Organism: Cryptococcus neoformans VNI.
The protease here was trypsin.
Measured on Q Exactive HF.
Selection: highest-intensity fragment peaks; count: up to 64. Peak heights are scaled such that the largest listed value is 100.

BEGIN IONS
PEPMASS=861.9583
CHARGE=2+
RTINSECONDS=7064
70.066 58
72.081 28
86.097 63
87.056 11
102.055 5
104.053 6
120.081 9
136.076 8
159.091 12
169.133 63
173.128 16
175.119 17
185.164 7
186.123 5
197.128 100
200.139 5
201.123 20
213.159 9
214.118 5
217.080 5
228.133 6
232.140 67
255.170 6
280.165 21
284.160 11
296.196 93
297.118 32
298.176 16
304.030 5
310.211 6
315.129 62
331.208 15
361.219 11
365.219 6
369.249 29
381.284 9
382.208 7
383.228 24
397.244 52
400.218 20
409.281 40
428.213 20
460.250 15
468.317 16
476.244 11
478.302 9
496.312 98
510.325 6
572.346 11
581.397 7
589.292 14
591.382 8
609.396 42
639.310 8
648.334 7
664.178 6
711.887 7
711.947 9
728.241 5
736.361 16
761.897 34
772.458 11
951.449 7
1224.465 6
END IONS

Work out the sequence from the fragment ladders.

The neutral mass of the precursor (m/z 861.9583, 2+) is 1721.902 Da.

For the y series, read from the C-terminus and start from water plus a proton (19.018):
y1 175.119: +156.101 = R
y2 232.140: +57.021 = G
y3 331.208: +99.068 = V
y4 460.250: +129.042 = E
y5 589.292: +129.042 = E
y6 736.361: +147.069 = F
y8 951.449: +215.088 = possibly N + T, or Q + S (order not shown)
MH+ - last y ion: 771.46 = a gap (residues unknown)

From the N-terminus, the b series, with one proton (1.007) as its origin:
b2 201.123: +200.116 = possibly L/I + S, or T + V (order not shown)
b3 298.176: +97.053 = P
b4 397.244: +99.068 = V
b5 496.312: +99.068 = V
b6 609.396: +113.084 = L/I
b7 772.458: +163.062 = Y

Putting the steps together: (200.116 Da)PVVLY(215.088 Da)FEEVGR. This is not a full sequence. L is written for L/I.

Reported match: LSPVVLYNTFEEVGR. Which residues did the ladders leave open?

200.116: LS, 200.116 by calculation
215.088: NT, 215.091 by calculation
Calculated mass 1721.899 Da; observed 1721.902 Da.

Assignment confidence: almost certain, 99%
Annotated peaks:
m/z 175.119: y1
m/z 232.140: y2
m/z 331.208: y3
m/z 460.250: y4
m/z 589.292: y5
m/z 736.361: y6
m/z 951.449: y8
m/z 761.897: y13++
m/z 201.123: b2
m/z 298.176: b3
m/z 397.244: b4
m/z 496.312: b5
m/z 609.396: b6
m/z 772.458: b7
m/z 280.165: b3-H2O
m/z 478.302: b5-H2O
m/z 591.382: b6-H2O
m/z 173.128: a2
m/z 369.249: a4
m/z 468.317: a5
m/z 581.397: a6
m/z 169.133: internal PV-CO
m/z 185.164: internal VL-CO
m/z 197.128: internal PV
m/z 213.159: internal VL
m/z 284.160: internal SPV
m/z 296.196: internal PVV
m/z 383.228: internal SPVV
m/z 409.281: internal PVVL
m/z 572.346: internal PVVLY
m/z 70.066: imm P
m/z 72.081: imm V
m/z 86.097: imm L/I
m/z 87.056: imm N
m/z 102.055: imm E
m/z 120.081: imm F
m/z 136.076: imm Y